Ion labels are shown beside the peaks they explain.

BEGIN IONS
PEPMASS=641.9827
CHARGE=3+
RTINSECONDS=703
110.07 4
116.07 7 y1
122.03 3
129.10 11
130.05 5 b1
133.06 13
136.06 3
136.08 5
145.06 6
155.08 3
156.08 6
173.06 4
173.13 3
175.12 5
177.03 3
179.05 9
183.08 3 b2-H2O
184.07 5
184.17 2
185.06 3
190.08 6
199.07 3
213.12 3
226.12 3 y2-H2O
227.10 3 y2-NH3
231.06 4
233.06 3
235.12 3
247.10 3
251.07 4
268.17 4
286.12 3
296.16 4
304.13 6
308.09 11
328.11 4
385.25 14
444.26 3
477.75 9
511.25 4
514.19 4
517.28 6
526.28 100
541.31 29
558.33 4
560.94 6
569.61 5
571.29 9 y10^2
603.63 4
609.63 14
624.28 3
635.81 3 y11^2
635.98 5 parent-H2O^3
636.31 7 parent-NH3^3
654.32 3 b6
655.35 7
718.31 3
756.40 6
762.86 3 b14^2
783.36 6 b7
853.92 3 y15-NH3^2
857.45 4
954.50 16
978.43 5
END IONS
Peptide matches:
1. (+42.01)-SAPRAEEQPSRSGERQP [0.90]
Mods: acetylation on the N-terminus
Molecular formula: C77H126N28O30
Backbone bonds with an ion: 5 of 16
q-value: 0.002
Protein: Solute carrier family 15 member 3 (Slc15a3, Q8BPX9)
Residues: 2-18
Order taken from the database: A2-E6, Q8-E14, R15-Q16
Looks chimeric with: DDPPTTNPPTAR [z=2] - y1 175.12, b2 231.06, b3 328.11, y4 444.26, y5 541.31, y6 655.35, y7 756.40, y8 857.45, y9 954.50

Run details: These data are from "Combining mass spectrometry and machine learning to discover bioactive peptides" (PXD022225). Sample from Mus musculus. Sample conditions: material: liver; strain: C57BL/KS; genotype: Lepr db/+; health: lean control; time: age 15 weeks. The samples were not digested with a protease. How were the ions fragmented? By HCD.